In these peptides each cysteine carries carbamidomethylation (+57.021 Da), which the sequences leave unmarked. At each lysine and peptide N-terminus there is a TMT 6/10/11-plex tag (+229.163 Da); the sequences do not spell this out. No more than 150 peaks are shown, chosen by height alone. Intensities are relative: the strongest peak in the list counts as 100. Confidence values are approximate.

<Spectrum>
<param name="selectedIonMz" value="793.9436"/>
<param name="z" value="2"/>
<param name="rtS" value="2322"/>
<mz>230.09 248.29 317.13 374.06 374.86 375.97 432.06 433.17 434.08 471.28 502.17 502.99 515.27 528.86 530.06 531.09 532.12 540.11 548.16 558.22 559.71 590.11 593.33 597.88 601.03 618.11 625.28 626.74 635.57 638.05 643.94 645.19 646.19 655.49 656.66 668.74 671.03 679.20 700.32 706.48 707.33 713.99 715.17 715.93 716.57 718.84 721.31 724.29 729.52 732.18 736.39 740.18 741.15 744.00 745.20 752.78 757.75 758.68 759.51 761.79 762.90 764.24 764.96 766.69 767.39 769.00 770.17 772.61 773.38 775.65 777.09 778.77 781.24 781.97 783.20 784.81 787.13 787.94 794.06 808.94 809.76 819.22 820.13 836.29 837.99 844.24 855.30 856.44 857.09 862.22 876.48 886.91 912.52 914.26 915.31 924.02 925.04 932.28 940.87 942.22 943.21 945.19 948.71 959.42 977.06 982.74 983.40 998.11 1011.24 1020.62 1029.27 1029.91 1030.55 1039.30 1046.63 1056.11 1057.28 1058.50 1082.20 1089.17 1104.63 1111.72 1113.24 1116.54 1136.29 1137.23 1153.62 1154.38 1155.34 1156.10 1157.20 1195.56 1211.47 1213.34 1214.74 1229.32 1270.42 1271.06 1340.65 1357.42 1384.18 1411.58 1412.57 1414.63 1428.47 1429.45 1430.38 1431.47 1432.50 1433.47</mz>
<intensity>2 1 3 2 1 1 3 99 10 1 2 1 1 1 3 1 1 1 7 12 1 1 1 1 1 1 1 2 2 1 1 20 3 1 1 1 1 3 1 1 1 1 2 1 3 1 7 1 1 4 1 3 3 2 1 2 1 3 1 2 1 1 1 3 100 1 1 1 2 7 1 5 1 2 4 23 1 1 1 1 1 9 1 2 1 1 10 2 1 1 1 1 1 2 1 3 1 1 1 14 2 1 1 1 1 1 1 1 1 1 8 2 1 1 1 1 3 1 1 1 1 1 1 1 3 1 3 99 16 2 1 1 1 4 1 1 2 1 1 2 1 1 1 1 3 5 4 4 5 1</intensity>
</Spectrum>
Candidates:
1. SGPSPLSSPN[+0.9840]GK (near certain)
Modifications: deamidation on N10 | Precursor error: +0.6 ppm | Cleavages seen: 8 of 11 | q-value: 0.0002 | Species: Mus musculus | Precursor neutral mass: 1585.873 Da
Peak assignments:
b1	317.13
y2	433.17
y2 isotope	434.08
y3	548.16
b4	558.22
y11^2	635.57
y4	645.19
y4 isotope	646.19
y5	732.18
a6	740.18
precursor-H2O^2	784.81
y6	819.22
y6 isotope	820.13
b7	855.30
b7 isotope	856.44
b8	942.22
b8 isotope	943.21
y8	1029.27
b10-H2O	1136.29
b10-H2O isotope	1137.23
b10	1154.38
b10 isotope	1155.34
y10	1213.34
y11	1270.42

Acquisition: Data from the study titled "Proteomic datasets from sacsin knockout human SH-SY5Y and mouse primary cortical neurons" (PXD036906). The sample is from Mus musculus. Proteins were subjected to digestion with trypsin. Method used for fragmentation: CID. Fragment m/z values are accurate only to about 0.5.